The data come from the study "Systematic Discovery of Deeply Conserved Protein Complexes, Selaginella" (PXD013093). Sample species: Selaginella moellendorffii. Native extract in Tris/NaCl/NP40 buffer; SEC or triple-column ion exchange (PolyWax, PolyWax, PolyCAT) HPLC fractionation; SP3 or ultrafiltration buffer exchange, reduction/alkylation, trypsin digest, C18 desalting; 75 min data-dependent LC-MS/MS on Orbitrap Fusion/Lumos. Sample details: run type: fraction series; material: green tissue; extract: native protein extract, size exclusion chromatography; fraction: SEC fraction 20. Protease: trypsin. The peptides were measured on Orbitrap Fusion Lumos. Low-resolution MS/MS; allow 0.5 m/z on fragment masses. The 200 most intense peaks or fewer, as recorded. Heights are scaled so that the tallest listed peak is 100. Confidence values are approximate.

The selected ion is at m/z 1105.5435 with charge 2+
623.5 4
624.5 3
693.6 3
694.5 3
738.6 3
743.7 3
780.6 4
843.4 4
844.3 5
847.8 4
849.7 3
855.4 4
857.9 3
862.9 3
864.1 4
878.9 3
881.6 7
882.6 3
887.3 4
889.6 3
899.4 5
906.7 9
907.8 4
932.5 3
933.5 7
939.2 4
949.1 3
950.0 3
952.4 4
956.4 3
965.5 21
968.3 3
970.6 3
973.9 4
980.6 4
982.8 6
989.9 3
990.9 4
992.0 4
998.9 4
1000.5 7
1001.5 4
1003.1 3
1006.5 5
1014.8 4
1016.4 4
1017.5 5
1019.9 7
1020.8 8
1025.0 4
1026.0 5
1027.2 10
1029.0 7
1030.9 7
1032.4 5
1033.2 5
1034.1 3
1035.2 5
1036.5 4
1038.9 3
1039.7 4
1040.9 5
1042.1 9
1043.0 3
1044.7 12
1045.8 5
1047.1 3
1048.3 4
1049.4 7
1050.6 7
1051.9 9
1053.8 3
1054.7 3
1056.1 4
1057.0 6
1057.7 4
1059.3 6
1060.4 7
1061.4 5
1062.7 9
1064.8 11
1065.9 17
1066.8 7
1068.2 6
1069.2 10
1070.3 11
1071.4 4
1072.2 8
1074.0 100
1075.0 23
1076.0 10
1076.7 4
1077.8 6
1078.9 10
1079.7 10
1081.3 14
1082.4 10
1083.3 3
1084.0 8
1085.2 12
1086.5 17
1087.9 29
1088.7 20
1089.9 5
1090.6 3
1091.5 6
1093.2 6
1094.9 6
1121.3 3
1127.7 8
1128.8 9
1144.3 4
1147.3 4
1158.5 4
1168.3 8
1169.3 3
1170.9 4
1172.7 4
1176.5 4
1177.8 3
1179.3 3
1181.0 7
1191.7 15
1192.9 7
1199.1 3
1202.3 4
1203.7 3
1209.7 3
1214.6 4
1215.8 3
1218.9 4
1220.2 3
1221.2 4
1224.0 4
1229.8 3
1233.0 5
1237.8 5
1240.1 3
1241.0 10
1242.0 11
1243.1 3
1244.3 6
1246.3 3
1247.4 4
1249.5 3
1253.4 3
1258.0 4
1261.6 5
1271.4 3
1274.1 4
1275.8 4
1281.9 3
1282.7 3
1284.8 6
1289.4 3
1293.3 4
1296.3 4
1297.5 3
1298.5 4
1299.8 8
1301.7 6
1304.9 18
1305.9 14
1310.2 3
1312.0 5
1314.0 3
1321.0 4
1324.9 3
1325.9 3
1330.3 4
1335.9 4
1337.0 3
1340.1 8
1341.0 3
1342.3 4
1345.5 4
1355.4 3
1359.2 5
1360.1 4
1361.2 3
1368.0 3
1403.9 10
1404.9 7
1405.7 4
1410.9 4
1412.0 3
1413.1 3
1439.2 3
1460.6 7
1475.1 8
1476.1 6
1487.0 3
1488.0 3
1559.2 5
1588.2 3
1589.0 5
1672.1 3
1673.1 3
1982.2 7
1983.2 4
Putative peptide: LPAPEDLAVIM[Oxidation]YTSGSTGM[Oxidation]PK (90%)
Mods: oxidation on M11 and oxidation on M19
Elemental formula: C96H156N22O33S2
Monoisotopic mass: 2209.0647 Da
Error: +3.5 ppm
Explained intensity: 10%
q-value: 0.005
Observed mass: 2209.072 Da
Order taken from the database: L1-D6, L7-A8, S14-K21
Labelled peaks: b6 (623.5); y8 (780.6); y9 (881.6); y9 isotope (882.6); b9 (906.7); b9 isotope (907.8); b10 (1019.9); y10 (1044.7); y10 isotope (1045.8); y11 (1191.7); y11 isotope (1192.9); y12 (1304.9); y12 isotope (1305.9); y13 (1403.9); y13 isotope (1404.9)